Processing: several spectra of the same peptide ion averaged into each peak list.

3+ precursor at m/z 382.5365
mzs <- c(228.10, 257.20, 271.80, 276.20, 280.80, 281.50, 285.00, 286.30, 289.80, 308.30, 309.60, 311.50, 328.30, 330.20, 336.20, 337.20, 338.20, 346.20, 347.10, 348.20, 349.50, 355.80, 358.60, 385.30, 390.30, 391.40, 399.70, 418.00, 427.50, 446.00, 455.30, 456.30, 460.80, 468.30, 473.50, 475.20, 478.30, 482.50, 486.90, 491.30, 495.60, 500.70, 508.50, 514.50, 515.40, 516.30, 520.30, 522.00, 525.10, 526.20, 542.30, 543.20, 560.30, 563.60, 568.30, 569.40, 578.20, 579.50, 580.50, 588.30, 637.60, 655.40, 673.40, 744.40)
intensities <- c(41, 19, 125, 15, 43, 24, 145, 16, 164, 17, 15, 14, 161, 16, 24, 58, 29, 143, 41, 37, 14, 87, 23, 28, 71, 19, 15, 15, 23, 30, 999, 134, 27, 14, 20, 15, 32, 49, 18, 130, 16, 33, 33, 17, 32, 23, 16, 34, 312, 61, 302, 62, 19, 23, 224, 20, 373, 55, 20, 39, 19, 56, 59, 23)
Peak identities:
y3 390.30
y4 491.30
y5 578.20
y5 2+ 289.80
y6 2+ 346.20
b4 455.30
b5 568.30
b6 655.40
b6 2+ 328.30
b5 2+ or b2 285.00
y3 13C 391.40
b4 13C 456.30
b5 13C 569.40
Suggested sequence: HFVALSTNEK, confident
Formula: C51H80N14O16
Theoretical neutral mass: 1144.5877 Da
Explained intensity: 55%
Species: Schizosaccharomyces pombe

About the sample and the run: Taxonomy: Schizosaccharomyces pombe. Fragmentation by CID. Low-resolution MS/MS; allow 0.5 m/z on fragment masses.